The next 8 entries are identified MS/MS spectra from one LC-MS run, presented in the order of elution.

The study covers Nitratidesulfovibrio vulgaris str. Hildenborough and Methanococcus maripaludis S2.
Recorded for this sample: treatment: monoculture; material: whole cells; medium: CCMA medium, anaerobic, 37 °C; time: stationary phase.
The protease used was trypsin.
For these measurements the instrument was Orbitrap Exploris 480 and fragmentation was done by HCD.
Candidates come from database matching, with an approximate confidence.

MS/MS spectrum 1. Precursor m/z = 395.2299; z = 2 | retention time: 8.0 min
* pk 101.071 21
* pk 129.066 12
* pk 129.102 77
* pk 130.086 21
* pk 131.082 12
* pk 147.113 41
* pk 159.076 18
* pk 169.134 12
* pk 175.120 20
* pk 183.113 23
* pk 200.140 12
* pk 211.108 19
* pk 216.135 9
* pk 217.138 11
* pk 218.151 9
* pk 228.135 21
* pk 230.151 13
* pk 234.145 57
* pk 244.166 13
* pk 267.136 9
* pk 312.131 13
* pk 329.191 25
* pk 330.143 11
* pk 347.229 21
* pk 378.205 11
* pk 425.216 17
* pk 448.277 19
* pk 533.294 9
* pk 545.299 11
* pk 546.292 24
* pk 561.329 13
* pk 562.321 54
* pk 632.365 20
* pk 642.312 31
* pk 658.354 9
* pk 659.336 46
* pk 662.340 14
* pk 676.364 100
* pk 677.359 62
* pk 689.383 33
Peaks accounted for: y1 +K (147.113), y2 +S (234.145), y3 +I (347.229), y4 +T (448.277), y5 +N (562.321), y6 +N (676.364), b2 +LN (228.135), y1-H2O (129.102), y1-NH3 (130.086), y2-H2O (216.135), y5-NH3 (545.299), y6-H2O (658.354), y6-NH3 (659.336), b2-NH3 (211.108), b4-H2O (425.216), a2 (200.140), NNT-H2O internal (312.131), NNT internal (330.143)
Proposed sequence: LNNTISK
Estimated confidence: firm, 98%
Monoisotopic mass: 788.4392 Da
Bonds covered: 6 of 6
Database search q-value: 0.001
Measured neutral mass: 788.445 Da

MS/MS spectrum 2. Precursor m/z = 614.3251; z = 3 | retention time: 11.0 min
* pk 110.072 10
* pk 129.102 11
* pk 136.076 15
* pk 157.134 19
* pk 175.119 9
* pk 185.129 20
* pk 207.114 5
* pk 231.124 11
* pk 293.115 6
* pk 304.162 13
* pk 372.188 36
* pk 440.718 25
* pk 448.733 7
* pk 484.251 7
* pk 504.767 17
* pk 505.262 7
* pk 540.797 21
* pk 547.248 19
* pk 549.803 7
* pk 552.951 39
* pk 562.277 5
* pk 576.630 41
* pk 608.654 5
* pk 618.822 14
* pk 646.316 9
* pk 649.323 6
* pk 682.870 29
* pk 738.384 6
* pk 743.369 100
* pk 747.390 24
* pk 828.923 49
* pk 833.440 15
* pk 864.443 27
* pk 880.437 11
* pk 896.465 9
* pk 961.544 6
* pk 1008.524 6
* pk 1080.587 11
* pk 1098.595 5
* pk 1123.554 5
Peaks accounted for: y1 +R (175.119), y2 +E (304.162), y4 +NE (547.248), y5 +V (646.316), y6 +P (743.369), y6++ (372.188), y7 +H (880.437), y7++ (440.718), y8 +K (1008.524), y8++ (504.767), y9 +D (1123.554), y9++ (562.277), y10++ +L (618.822), y11++ +K (682.870), y12++ +E (747.390), y13++ +Y (828.923), y13+++ (552.951), y14++ +A (864.443), y14+++ (576.630), b2 +IA (185.129), b7 (833.440), b8 +K (961.544), b9 +H (1098.595), b9++ (549.803), y12-H2O++ (738.384), b9-H2O (1080.587), b9-H2O++ (540.797), a2 (157.134), parent-NH3+++ (608.654), YE internal (293.115), imm(H) (110.072), imm(Y) (136.076)
Proposed sequence: IAYEKLDKHPVNEER
Estimated confidence: firm, 99%
Monoisotopic mass: 1839.9479 Da
Bonds covered: 13 of 14
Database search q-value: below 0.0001
Measured neutral mass: 1839.953 Da

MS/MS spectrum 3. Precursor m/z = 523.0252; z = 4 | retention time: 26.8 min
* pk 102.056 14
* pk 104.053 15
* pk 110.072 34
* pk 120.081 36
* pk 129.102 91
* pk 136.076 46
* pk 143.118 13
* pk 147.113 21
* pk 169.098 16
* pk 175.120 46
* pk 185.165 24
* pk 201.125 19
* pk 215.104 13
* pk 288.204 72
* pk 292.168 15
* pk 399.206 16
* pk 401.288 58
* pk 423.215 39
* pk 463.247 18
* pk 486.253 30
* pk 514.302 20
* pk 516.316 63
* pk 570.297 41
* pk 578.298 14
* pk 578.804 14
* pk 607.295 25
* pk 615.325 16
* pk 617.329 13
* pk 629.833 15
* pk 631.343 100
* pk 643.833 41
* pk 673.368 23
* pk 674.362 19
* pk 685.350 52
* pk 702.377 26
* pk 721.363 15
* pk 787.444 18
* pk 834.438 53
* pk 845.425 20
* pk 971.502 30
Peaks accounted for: y1 +R (175.120), y2 +I (288.204), y3 +L (401.288), y4 +D (516.316), y5 +D (631.343), y6 +A (702.377), b2 +VD (215.104), b8 (834.438), b9 +H (971.502), b9++ (486.253), b11++ +PA (570.297), b12++ +F (643.833), y6-NH3 (685.350), b14-NH3++ (721.363), PA internal (169.098), YK internal (292.168), imm(H) (110.072), imm(F) (120.081), imm(Y) (136.076)
Proposed sequence: VDYKTGAVHPAFTADDLIR
Estimated confidence: firm, 99%
Monoisotopic mass: 2088.0640 Da
Bonds covered: 11 of 18
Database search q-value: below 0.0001
Measured neutral mass: 2088.072 Da

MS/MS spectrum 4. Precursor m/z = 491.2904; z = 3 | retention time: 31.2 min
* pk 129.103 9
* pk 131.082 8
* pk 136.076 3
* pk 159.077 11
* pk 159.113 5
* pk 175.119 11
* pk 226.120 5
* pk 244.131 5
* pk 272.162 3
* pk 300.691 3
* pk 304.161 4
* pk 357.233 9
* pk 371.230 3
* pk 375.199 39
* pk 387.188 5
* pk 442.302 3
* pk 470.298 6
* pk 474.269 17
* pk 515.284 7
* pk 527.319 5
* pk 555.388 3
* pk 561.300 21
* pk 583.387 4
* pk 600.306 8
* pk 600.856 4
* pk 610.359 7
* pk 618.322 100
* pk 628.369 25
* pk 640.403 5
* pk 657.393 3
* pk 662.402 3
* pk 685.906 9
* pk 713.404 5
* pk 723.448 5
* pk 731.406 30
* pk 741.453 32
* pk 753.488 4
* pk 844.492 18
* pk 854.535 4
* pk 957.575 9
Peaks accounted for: y1 +R (175.119), y2 +E (304.161), y3 +A (375.199), y4 +V (474.269), y5 +S (561.300), y6 +G (618.322), y7 +L (731.406), y8 +L (844.492), y9 +L (957.575), y11++ +DK (600.856), y12++ +L (657.393), y13++ +G (685.906), b2 +TG (159.077), b3 +L (272.162), b4 +D (387.188), b5 +K (515.284), b6 +L (628.369), b7 +L (741.453), b7++ (371.230), b8 +L (854.535), y6-H2O (600.306), b6-H2O (610.359), b7-H2O (723.448), a2 (131.082), DK internal (244.131), LDKL internal (470.298)
Proposed sequence: TGLDKLLLGSVAER
Estimated confidence: firm, 99%
Monoisotopic mass: 1470.8406 Da
Bonds covered: 13 of 13
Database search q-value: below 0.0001
Measured neutral mass: 1470.849 Da

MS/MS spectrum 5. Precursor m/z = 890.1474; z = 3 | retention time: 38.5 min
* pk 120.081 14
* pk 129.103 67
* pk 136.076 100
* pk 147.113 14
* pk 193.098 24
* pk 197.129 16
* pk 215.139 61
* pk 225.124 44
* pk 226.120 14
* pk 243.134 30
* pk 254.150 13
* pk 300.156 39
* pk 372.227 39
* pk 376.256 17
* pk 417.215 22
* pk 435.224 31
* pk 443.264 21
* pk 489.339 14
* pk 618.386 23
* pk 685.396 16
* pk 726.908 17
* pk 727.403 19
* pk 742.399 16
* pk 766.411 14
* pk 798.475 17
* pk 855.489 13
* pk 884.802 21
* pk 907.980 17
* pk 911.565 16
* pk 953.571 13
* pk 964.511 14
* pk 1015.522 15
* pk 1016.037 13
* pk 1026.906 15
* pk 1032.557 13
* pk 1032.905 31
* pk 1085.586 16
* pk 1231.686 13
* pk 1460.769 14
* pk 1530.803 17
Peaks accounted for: y1 +K (147.113), y3 +PQ (372.227), y4 +A (443.264), y6 +LE (685.396), y7 +I (798.475), y8 +I (911.565), b6 (742.399), b7 +L (855.489), y1-H2O (129.103)
Proposed sequence: KEELEILAENVDMDKIILEAPQK
Estimated confidence: good, 90%
Monoisotopic mass: 2667.4041 Da
Bonds covered: 8 of 22
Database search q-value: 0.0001
Measured neutral mass: 2667.420 Da
Likely also present: ELGYPAIVRPAFTLGGTGGGIANNEEELIEITKK (4+), giving b2 (243.134), b3 (300.156), y3 (376.256), y4 (489.339), y5 (618.386), y10 (1231.686), y13 (1530.803)

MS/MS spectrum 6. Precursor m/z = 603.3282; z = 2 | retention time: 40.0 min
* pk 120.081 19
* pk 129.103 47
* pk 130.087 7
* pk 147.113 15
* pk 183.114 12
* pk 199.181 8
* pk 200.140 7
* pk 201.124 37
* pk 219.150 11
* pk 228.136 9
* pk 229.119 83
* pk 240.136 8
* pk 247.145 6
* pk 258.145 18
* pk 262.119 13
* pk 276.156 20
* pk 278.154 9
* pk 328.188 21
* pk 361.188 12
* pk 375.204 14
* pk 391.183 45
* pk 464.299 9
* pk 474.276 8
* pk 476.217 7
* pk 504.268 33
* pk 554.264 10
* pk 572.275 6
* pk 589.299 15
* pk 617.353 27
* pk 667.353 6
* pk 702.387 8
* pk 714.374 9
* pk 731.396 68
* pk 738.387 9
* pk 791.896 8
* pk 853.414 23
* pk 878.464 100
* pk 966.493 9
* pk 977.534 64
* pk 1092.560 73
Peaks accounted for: y1 +K (147.113), y2 +E (276.156), y3 +D (391.183), y4 +I (504.268), y5 +L (617.353), y6 +N (731.396), y7 +F (878.464), y8 +V (977.534), y9 +D (1092.560), b2 +ID (229.119), b3 +V (328.188), b5 +FN (589.299), b6 +L (702.387), y1-H2O (129.103), y1-NH3 (130.087), y2-H2O (258.145), y6-NH3 (714.374), b5-NH3 (572.275), a2 (201.124), NL-CO internal (200.140), VF-CO internal (219.150), NL internal (228.136), VF internal (247.145), FN internal (262.119), VFN internal (361.188), FNL internal (375.204), VFNL internal (474.276), DVFN internal (476.217), imm(F) (120.081)
Proposed sequence: IDVFNLIDEK
Estimated confidence: firm, 99%
Monoisotopic mass: 1204.6340 Da
Bonds covered: 9 of 9
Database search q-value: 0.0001
Measured neutral mass: 1204.642 Da

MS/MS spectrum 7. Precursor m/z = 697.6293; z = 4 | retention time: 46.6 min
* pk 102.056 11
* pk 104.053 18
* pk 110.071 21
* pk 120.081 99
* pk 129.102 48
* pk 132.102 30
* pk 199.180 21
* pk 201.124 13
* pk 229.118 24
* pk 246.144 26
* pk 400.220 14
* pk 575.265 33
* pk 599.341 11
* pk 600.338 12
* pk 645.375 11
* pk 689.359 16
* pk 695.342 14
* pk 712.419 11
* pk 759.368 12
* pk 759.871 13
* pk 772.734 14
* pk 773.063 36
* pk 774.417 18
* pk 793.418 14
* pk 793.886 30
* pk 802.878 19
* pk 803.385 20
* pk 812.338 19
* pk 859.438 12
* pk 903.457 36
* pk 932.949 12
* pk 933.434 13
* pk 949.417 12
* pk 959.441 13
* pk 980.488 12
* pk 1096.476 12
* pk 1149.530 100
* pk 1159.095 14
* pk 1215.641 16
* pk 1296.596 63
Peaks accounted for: y1 +I (132.102), y2 +N (246.144), b4 (400.220), b6 +SL (600.338), b13++ (695.342), b14++ +Q (759.368), b15++ +S (802.878), b16++ +L (859.438), b18++ +IE (980.488), b21+++ +LKD (772.734), y2-NH3 (229.118), b15-H2O++ (793.886), imm(E) (102.056), imm(M) (104.053), b14++ isotope (759.871), b21+++ isotope (773.063), b15++ isotope (803.385)
Proposed sequence: DGKVSLKNMETGEQSLIELKDILNI
Estimated confidence: good, 90%
Monoisotopic mass: 2786.4736 Da
Bonds covered: 10 of 24
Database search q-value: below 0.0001
Measured neutral mass: 2786.488 Da

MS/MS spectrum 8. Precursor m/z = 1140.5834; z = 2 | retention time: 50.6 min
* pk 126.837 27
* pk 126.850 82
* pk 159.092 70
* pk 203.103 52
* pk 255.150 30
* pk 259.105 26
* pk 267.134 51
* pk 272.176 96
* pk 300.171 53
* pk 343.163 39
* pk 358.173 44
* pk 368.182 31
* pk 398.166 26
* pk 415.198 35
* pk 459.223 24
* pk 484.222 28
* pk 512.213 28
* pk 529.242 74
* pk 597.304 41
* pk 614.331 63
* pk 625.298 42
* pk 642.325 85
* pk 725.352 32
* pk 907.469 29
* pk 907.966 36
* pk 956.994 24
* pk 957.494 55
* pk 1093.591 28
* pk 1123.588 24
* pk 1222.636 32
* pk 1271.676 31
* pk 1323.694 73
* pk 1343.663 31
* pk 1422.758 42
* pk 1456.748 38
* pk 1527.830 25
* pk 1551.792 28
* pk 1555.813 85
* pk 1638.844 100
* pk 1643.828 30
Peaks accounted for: y2 +TF (267.134), y3 +T (368.182), y7 (725.352), y11 (1222.636), y12 +T (1323.694), y13 +V (1422.758), y14 +E (1551.792), y15 +S (1638.844), b2 +WL (300.171), b3 +D (415.198), b4 +N (529.242), b5 +I (642.325), b11 (1343.663), b12 +I (1456.748), b13 +V (1555.813), b17++ (956.994), b4-NH3 (512.213), b5-NH3 (625.298), a2 (272.176), a5 (614.331), TT internal (203.103), SGN internal (259.105), LDN internal (343.163), VSGN internal (358.173), imm(W) (159.092)
Proposed sequence: WLDNISEVTERIVSGNVTTF
Estimated confidence: firm, 99%
Monoisotopic mass: 2279.1434 Da
Bonds covered: 13 of 19
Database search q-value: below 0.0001
Measured neutral mass: 2279.152 Da